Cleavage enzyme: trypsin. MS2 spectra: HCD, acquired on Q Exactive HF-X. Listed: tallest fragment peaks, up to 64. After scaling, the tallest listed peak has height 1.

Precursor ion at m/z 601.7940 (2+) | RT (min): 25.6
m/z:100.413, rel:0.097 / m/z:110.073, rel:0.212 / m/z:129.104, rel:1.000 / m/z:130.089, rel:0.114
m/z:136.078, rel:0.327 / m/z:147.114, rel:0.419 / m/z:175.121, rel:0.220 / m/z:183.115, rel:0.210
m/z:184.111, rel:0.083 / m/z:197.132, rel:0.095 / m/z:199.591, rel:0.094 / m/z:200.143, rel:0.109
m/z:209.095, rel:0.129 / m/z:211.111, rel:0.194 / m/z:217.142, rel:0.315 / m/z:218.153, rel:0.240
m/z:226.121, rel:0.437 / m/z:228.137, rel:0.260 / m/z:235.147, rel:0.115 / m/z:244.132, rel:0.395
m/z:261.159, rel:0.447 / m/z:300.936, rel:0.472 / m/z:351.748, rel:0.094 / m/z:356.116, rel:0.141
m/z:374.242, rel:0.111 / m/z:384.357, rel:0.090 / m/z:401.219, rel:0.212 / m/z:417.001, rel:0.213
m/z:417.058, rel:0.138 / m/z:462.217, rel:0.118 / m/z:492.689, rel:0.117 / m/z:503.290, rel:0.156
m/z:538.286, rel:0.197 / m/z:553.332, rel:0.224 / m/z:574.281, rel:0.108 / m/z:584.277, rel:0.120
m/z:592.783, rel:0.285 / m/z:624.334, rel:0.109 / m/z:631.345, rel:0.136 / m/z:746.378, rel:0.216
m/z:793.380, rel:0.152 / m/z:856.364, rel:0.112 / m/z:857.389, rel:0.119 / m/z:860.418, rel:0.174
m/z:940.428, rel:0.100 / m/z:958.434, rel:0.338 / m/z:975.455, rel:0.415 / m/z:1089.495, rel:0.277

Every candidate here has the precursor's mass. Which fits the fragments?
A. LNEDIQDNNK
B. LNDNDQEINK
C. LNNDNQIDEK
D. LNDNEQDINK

Choice B, LNDNDQEINK. b and y ions matched to peaks: 5 for A, 10 for B, 5 for C and 8 for D.

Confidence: 99%
What each peak is:
ion	m/z
y1-H2O	129.104
y1-NH3	130.089
y1	147.114
a2	200.143
b2-NH3	211.111
b2	228.137
y2-NH3	244.132
y2	261.159
y3	374.242
y4	503.290
p-H2O(2+)	592.783
y5	631.345
y6	746.378
y7	860.418
y8-NH3	958.434
y8	975.455
y9	1089.495